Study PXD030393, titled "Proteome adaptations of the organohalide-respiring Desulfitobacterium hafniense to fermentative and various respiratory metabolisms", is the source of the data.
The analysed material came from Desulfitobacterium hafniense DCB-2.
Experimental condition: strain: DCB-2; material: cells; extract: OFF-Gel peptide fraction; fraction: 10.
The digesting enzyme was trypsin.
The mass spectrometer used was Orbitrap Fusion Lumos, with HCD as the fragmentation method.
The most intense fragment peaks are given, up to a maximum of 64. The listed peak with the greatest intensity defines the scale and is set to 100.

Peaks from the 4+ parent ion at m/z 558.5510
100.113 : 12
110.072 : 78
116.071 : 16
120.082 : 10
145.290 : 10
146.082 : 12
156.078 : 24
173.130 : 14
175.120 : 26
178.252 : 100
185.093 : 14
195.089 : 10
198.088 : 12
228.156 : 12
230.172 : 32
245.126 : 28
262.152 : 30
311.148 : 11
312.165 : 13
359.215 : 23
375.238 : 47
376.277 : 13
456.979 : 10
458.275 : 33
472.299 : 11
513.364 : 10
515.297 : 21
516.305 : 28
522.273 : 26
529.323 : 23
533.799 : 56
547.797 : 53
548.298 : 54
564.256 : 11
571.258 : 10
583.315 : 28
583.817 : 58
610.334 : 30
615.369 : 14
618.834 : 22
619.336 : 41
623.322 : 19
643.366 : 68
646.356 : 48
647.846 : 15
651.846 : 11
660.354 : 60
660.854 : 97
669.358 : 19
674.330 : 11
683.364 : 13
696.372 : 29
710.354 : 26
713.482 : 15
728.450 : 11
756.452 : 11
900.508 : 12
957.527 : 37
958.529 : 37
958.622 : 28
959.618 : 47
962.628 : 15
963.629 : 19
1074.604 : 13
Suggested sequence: [TMT6plex]-EIGNIGSGHAATALSTM[Oxidation]LSR (confidence 0.99)
PTMs: a TMT 6/10/11-plex tag on the N-terminus and oxidation on M17
Calculated monoisotopic mass: 2230.1579 Da
Precursor mass error: +7.6 ppm
Explained intensity: 57%
Backbone bonds with an ion: 17 of 19
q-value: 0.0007
Source protein: CheC, inhibitor of MCP methylation (Dhaf_4130, B8FTP7)
Species: Desulfitobacterium hafniense
Measured neutral mass: 2230.175 Da
Fragment ions:
100.113 : 12 [?]
110.072 : 78 [imm. H]
116.071 : 16 [?]
120.082 : 10 [?]
145.290 : 10 [?]
146.082 : 12 [?]
156.078 : 24 [?]
173.130 : 14 [?]
175.120 : 26 [y1]
178.252 : 100 [?]
185.093 : 14 [?]
195.089 : 10 [GH internal]
198.088 : 12 [?]
228.156 : 12 [?]
230.172 : 32 [tag ion]
245.126 : 28 [y2-NH3]
262.152 : 30 [y2]
311.148 : 11 [?]
312.165 : 13 [y5++]
359.215 : 23 [b1]
375.238 : 47 [y3]
376.277 : 13 [?]
456.979 : 10 [?]
458.275 : 33 [y4-CH4SO]
472.299 : 11 [b2]
513.364 : 10 [?]
515.297 : 21 [?]
516.305 : 28 [?]
522.273 : 26 [y4]
529.323 : 23 [b3]
533.799 : 56 [?]
547.797 : 53 [b9++]
548.298 : 54 [b9++ M+1]
564.256 : 11 [?]
571.258 : 10 [?]
583.315 : 28 [b10++]
583.817 : 58 [?]
610.334 : 30 [?]
615.369 : 14 [a4]
618.834 : 22 [b11++]
619.336 : 41 [?]
623.322 : 19 [y5]
643.366 : 68 [b4]
646.356 : 48 [y6-CH4SO]
647.846 : 15 [?]
651.846 : 11 [?]
660.354 : 60 [b12-H2O++]
660.854 : 97 [b12-H2O++ M+1]
669.358 : 19 [b12++]
674.330 : 11 [?]
683.364 : 13 [?]
696.372 : 29 [?]
710.354 : 26 [y6]
713.482 : 15 [?]
728.450 : 11 [a5]
756.452 : 11 [b5]
900.508 : 12 [b7]
957.527 : 37 [b8]
958.529 : 37 [b8 M+1]
958.622 : 28 [?]
959.618 : 47 [?]
962.628 : 15 [?]
963.629 : 19 [?]
1074.604 : 13 [?]